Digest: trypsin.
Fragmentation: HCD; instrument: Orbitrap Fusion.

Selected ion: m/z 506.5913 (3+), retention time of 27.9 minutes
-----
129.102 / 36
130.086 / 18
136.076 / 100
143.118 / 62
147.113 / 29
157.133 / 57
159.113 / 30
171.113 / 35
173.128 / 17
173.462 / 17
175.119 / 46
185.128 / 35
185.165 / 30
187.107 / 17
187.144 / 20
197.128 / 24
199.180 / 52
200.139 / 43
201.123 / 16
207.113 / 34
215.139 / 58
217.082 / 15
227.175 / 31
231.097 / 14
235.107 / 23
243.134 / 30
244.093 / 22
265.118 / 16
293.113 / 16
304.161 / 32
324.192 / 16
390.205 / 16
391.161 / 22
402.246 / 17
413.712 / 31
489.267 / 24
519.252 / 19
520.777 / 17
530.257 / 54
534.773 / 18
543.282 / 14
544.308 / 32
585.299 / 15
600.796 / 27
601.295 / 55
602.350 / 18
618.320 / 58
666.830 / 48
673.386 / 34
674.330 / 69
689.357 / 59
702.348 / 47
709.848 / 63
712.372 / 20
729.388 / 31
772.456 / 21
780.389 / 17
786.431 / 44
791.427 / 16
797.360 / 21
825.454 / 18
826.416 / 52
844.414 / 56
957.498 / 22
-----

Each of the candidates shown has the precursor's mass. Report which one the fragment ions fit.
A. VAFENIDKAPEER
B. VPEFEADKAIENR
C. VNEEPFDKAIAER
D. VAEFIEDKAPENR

Option A. Looking at matched b and y ions, we get 12 for A, 3 for B, 3 for C and 5 for D.

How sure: almost certain
What each peak is: 674.330 = y11++, 709.848 = y12++, 143.118 = a2, 844.414 = y7, 601.295 = y5, 530.257 = y4, 175.119 = y1, 171.113 = b2, 304.161 = y2, 729.388 = y6, 600.796 = y10++, 957.498 = y8, 391.161 = int(FEN), 534.773 = b10-NH3++, 543.282 = b10++